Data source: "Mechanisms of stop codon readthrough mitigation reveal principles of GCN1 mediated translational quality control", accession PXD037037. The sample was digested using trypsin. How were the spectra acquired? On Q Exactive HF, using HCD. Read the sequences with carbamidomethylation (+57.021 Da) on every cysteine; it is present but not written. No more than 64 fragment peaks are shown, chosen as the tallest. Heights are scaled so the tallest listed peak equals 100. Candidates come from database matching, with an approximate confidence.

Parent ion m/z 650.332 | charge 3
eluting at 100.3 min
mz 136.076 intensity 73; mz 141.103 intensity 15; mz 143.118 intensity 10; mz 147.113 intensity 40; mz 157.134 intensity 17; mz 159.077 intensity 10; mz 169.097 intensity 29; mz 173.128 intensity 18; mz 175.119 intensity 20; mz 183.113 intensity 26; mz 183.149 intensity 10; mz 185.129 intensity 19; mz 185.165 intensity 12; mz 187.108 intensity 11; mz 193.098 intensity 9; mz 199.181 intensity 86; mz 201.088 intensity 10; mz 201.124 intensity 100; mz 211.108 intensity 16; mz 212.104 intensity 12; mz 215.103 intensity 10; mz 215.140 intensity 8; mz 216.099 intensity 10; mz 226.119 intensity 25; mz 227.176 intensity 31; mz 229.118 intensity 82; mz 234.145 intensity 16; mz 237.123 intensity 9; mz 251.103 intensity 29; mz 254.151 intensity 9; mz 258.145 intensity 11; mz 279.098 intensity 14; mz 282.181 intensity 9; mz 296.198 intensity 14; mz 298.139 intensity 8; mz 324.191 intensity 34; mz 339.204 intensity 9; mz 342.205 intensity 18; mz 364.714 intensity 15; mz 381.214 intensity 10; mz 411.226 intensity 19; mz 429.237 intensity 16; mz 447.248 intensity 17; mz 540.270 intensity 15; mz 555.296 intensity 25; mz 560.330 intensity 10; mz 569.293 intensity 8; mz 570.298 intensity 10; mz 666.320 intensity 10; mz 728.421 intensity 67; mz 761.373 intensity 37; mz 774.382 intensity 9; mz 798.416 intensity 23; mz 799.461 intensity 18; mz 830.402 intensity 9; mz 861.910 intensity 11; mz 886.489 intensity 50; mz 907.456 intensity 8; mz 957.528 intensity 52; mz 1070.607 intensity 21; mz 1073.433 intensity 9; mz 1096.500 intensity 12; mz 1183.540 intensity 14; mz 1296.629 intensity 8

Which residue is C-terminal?
Residue: lysine (K).

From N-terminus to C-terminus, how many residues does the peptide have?
It contains 17 residues.

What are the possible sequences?
  ILSNPQLSHEFSSQFSK (0.99)

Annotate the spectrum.
199.181 [a2], 147.113 [y1], 761.373 [y13 2+], 227.176 [b2], 411.226 [b4-NH3], 234.145 [y2], 296.198 [b3-H2O], 1183.540 [y10], 1096.500 [y9], 861.910 [y15 2+], 381.214 [y3], 339.204 [PQL internal], 830.402 [y7], 1296.629 [y11]